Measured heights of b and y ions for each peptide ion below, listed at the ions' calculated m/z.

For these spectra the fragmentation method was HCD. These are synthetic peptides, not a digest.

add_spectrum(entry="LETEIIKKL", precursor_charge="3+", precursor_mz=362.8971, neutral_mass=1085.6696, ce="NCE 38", peak_mz=[132.102, 243.134, 251.192, 260.197, 307.734, 344.182, 372.255, 388.292, 422.779, 473.224, 478.295, 501.376, 614.460, 743.503], height=[14, 42, 2, 100, 3, 18, 1, 65, 1, 3, 1, 24, 8, 4], assignment=["y(1)+", "b(2)+", "y(4)++", "y(2)+", "y(5)++", "b(3)+", "y(6)++", "y(3)+", "y(7)++", "b(4)+", "b(8)++", "y(4)+", "y(5)+", "y(6)+"])

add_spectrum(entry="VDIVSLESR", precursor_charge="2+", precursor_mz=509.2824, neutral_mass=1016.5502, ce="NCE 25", peak_mz=[175.119, 215.103, 262.151, 296.158, 328.187, 345.693, 391.194, 402.235, 427.255, 459.748, 504.278, 514.287, 591.310, 627.371, 690.378, 756.414, 803.462, 918.489], height=[1, 24, 6, 1, 43, 1, 9, 8, 8, 1, 13, 2, 100, 1, 66, 1, 31, 18], assignment=["y(1)+", "b(2)+", "y(2)+", "y(5)++", "b(3)+", "y(6)++", "y(3)+", "y(7)++", "b(4)+", "y(8)++", "y(4)+", "b(5)+", "y(5)+", "b(6)+", "y(6)+", "b(7)+", "y(7)+", "y(8)+"])

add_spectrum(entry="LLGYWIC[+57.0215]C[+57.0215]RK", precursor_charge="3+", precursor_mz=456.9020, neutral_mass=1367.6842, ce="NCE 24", peak_mz=[147.113, 227.175, 232.126, 284.197, 303.214, 312.141, 368.683, 447.260, 461.723, 463.245, 543.255, 571.765, 623.275, 628.307, 633.340, 736.359, 922.439], height=[1, 7, 1, 1, 1, 1, 1, 1, 11, 1, 5, 100, 7, 34, 1, 5, 3], assignment=["y(1)+", "b(2)+", "y(3)++", "b(3)+", "y(2)+", "y(4)++", "y(5)++", "b(4)+", "y(6)++", "y(3)+", "y(7)++", "y(8)++", "y(4)+", "y(9)++", "b(5)+", "y(5)+", "y(6)+"])

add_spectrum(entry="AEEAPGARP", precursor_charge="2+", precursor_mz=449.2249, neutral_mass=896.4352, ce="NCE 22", peak_mz=[201.087, 249.145, 284.664, 330.130, 349.185, 400.230, 401.167, 413.706, 497.283, 568.320, 697.363], height=[54, 14, 3, 28, 7, 5, 32, 6, 100, 29, 57], assignment=["b(2)+", "y(5)++", "y(6)++", "b(3)+", "y(7)++", "y(4)+", "b(4)+", "y(8)++", "y(5)+", "y(6)+", "y(7)+"])

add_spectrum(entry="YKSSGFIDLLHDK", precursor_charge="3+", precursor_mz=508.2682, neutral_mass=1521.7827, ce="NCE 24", peak_mz=[147.113, 200.103, 256.645, 262.129, 262.140, 292.166, 313.187, 335.663, 370.701, 379.198, 392.205, 399.199, 427.243, 449.719, 466.230, 500.777, 506.261, 512.283, 523.251, 529.287, 562.803, 572.803, 616.320, 625.367, 631.332, 670.320, 680.367, 688.846, 740.394, 783.404, 853.478, 898.430, 1000.546, 1011.515, 1057.568, 1124.599], height=[6, 2, 2, 1, 9, 19, 12, 4, 16, 2, 2, 19, 16, 14, 1, 4, 2, 28, 3, 9, 1, 8, 100, 22, 5, 54, 21, 6, 74, 6, 15, 16, 1, 4, 3, 1], assignment=["y(1)+", "y(3)++", "y(4)++", "b(5)++", "y(2)+", "b(2)+", "y(5)++", "b(6)++", "y(6)++", "b(3)+", "b(7)++", "y(3)+", "y(7)++", "b(8)++", "b(4)+", "y(8)++", "b(9)++", "y(4)+", "b(5)+", "y(9)++", "b(10)++", "y(10)++", "y(11)++", "y(5)+", "b(11)++", "b(6)+", "y(12)++", "b(12)++", "y(6)+", "b(7)+", "y(7)+", "b(8)+", "y(8)+", "b(9)+", "y(9)+", "b(10)+"])

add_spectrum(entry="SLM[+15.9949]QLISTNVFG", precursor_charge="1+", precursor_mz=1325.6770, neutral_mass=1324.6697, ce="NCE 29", peak_mz=[348.159, 476.217, 589.301, 702.385, 789.417, 1004.508, 1103.577], height=[13, 38, 100, 57, 14, 5, 39], assignment=["b(3)+", "b(4)+", "b(5)+", "b(6)+", "b(7)+", "b(9)+", "b(10)+"])

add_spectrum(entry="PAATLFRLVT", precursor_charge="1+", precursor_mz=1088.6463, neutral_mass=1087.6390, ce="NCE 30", peak_mz=[240.134, 341.182, 454.266, 488.319, 601.334, 635.388, 748.472, 757.436, 870.520, 969.588], height=[13, 18, 27, 11, 23, 11, 10, 77, 37, 100], assignment=["b(3)+", "b(4)+", "b(5)+", "y(4)+", "b(6)+", "y(5)+", "y(6)+", "b(7)+", "b(8)+", "b(9)+"])

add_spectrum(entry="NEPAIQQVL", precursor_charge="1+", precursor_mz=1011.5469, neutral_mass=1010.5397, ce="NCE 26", peak_mz=[231.170, 244.093, 341.146, 359.229, 412.183, 487.287, 525.267, 600.372, 653.325, 768.461, 781.384, 880.452], height=[3, 6, 4, 4, 20, 21, 26, 6, 27, 100, 36, 68], assignment=["y(2)+", "b(2)+", "b(3)+", "y(3)+", "b(4)+", "y(4)+", "b(5)+", "y(5)+", "b(6)+", "y(7)+", "b(7)+", "b(8)+"])

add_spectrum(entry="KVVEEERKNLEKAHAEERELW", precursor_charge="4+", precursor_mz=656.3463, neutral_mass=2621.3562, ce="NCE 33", peak_mz=[205.097, 228.171, 318.181, 327.239, 499.785, 535.257, 564.313, 570.775, 587.992, 603.325, 634.823, 637.006, 677.870, 680.020, 723.035, 732.367, 766.049, 799.072, 832.094, 861.410, 932.447, 1069.506, 1140.543, 1148.569], height=[45, 8, 19, 3, 2, 35, 5, 9, 3, 2, 12, 5, 6, 11, 9, 25, 17, 100, 55, 20, 35, 17, 8, 3], assignment=["y(1)+", "b(2)+", "y(2)+", "b(3)+", "b(8)++", "y(8)++", "b(14)+++", "y(9)++", "b(15)+++", "y(4)+", "y(10)++", "y(15)+++", "b(11)++", "y(16)+++", "y(17)+++", "y(5)+", "y(18)+++", "y(19)+++", "y(20)+++", "y(6)+", "y(7)+", "y(8)+", "y(9)+", "y(18)++"])

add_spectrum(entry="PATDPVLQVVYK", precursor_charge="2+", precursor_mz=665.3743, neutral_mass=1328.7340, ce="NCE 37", peak_mz=[147.113, 169.097, 270.145, 310.176, 385.172, 409.245, 473.292, 482.225, 508.313, 581.293, 694.377, 749.456, 822.436, 848.524, 921.504, 945.577, 1060.604, 1161.651, 1232.688], height=[24, 100, 29, 46, 61, 19, 9, 5, 20, 17, 10, 28, 15, 10, 7, 55, 7, 11, 8], assignment=["y(1)+", "b(2)+", "b(3)+", "y(2)+", "b(4)+", "y(3)+", "y(8)++", "b(5)+", "y(4)+", "b(6)+", "b(7)+", "y(6)+", "b(8)+", "y(7)+", "b(9)+", "y(8)+", "y(9)+", "y(10)+", "y(11)+"])

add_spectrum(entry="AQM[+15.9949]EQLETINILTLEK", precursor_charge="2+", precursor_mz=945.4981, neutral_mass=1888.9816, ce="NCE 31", peak_mz=[147.113, 200.103, 276.155, 347.138, 389.239, 476.181, 490.287, 603.371, 604.240, 716.455, 717.324, 830.498, 845.950, 846.366, 943.582, 947.414, 1044.630, 1060.498, 1173.672, 1286.757, 1414.815, 1543.858, 1690.893], height=[17, 74, 27, 47, 35, 32, 82, 63, 25, 18, 23, 60, 4, 7, 33, 3, 74, 2, 100, 69, 26, 27, 5], assignment=["y(1)+", "b(2)+", "y(2)+", "b(3)+", "y(3)+", "b(4)+", "y(4)+", "y(5)+", "b(5)+", "y(6)+", "b(6)+", "y(7)+", "y(14)++", "b(7)+", "y(8)+", "b(8)+", "y(9)+", "b(9)+", "y(10)+", "y(11)+", "y(12)+", "y(13)+", "y(14)+"])

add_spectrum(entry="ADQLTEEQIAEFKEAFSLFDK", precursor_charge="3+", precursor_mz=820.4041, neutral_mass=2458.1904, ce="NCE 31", peak_mz=[147.113, 187.071, 262.140, 315.130, 409.208, 428.214, 522.292, 529.262, 542.787, 609.324, 616.322, 680.843, 716.361, 752.370, 756.393, 772.903, 827.430, 836.933, 901.454, 956.472, 965.975, 1016.499, 1073.041, 1084.567, 1231.636, 1360.678, 1431.715, 1544.800], height=[15, 30, 21, 86, 18, 14, 7, 6, 6, 12, 10, 5, 15, 24, 14, 12, 12, 15, 30, 19, 41, 100, 40, 14, 15, 11, 24, 3], assignment=["y(1)+", "b(2)+", "y(2)+", "b(3)+", "y(3)+", "b(4)+", "y(4)+", "b(5)+", "y(9)++", "y(5)+", "y(10)++", "y(11)++", "y(12)++", "b(13)++", "y(6)+", "y(13)++", "y(7)+", "y(14)++", "y(15)++", "y(8)+", "y(16)++", "y(17)++", "y(18)++", "y(9)+", "y(10)+", "y(11)+", "y(12)+", "y(13)+"])

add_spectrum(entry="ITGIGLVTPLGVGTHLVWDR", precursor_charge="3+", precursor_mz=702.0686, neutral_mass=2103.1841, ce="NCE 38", peak_mz=[175.119, 215.139, 272.160, 290.146, 385.245, 413.222, 442.266, 476.225, 492.257, 570.301, 575.294, 626.844, 675.370, 688.378, 725.894, 775.428, 825.437, 926.484, 983.506, 1082.574, 1139.596, 1252.680, 1349.732, 1450.780, 1549.849], height=[51, 43, 33, 10, 7, 7, 15, 26, 11, 27, 30, 19, 95, 23, 35, 6, 25, 14, 68, 18, 58, 21, 100, 27, 6], assignment=["y(1)+", "b(2)+", "b(3)+", "y(2)+", "b(4)+", "y(6)++", "b(5)+", "y(3)+", "y(8)++", "y(10)++", "y(4)+", "y(11)++", "y(12)++", "y(5)+", "y(13)++", "y(14)++", "y(6)+", "y(7)+", "y(8)+", "y(9)+", "y(10)+", "y(11)+", "y(12)+", "y(13)+", "y(14)+"])

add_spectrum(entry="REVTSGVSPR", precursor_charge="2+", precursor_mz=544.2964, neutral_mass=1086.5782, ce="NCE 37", peak_mz=[175.119, 272.172, 286.151, 359.204, 385.219, 408.714, 458.272, 486.267, 515.294, 573.299, 602.326, 630.321, 703.373, 729.389, 802.442, 816.421, 913.474, 931.484], height=[65, 25, 22, 14, 7, 6, 7, 6, 19, 7, 33, 41, 54, 52, 73, 76, 15, 100], assignment=["y(1)+", "y(2)+", "b(2)+", "y(3)+", "b(3)+", "b(8)++", "y(4)+", "b(4)+", "y(5)+", "b(5)+", "y(6)+", "b(6)+", "y(7)+", "b(7)+", "y(8)+", "b(8)+", "b(9)+", "y(9)+"])